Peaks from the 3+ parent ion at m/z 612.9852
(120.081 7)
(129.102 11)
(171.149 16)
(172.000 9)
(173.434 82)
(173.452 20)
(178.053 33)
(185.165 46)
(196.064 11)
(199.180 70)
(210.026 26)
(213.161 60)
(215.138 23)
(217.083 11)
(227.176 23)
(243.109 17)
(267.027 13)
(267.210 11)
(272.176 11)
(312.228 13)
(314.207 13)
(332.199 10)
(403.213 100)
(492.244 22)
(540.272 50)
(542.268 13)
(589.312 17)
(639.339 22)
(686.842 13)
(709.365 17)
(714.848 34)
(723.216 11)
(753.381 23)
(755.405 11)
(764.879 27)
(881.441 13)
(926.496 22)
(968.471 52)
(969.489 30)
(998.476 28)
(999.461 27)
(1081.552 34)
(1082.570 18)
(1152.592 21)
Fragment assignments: a2 199.180; b2 227.176; b3 314.207; y3 403.213; y4 540.272; y5 639.339; y6 753.381; y7 881.441; y8 968.471; y9 1081.552; y10 1152.592
ID: ILSENQALSQNVHPMR (confidence 99%)
Modified residues: none
Chemical formula: C77H129N25O25S
Intensity explained: 37%
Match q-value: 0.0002
Protein match: Cilia- and flagella-associated protein 53 (Cfap53, Q9D439)
Residues: 490-505
Species: Mus musculus
Observed mass: 1835.934 Da
Order taken from the database: E4-Q6, P14-R16

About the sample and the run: Organism: Mus musculus. Cleaved with trypsin. MS/MS fragmentation: HCD.